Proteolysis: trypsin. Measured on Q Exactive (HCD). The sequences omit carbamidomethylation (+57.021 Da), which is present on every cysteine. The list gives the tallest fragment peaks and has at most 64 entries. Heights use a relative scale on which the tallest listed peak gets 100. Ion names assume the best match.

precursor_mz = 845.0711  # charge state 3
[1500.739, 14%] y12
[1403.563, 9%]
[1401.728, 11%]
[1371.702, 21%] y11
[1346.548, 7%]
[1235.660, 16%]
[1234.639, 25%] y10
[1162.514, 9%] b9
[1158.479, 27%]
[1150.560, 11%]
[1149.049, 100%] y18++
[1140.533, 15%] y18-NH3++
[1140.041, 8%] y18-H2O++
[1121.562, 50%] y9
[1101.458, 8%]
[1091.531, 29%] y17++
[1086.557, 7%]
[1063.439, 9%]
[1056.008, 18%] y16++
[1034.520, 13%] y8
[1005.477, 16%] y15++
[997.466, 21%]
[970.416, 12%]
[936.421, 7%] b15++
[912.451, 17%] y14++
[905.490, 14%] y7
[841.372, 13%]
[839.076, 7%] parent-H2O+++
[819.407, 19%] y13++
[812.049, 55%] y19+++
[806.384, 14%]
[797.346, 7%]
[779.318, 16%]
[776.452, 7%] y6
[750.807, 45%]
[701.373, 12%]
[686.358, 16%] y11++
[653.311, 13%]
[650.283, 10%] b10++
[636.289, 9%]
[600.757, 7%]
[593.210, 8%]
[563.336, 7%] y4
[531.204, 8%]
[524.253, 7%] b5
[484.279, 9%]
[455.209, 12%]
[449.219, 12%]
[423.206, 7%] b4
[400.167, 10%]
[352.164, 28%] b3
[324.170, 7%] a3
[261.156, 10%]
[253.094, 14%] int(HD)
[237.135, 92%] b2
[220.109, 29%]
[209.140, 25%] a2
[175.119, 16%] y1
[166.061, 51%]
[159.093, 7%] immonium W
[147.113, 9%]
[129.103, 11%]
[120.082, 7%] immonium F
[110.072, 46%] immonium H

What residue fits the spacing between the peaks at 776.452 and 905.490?
For a gap of 129.038, the match is glutamate (E), with residue mass 129.043.

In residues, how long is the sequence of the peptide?
20 residues in total.

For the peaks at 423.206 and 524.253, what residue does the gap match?
Measured gap 101.047 versus residue mass 101.048: a match to threonine (T).

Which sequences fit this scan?
  VHDATWWHEHLSEENVQFLR: 99%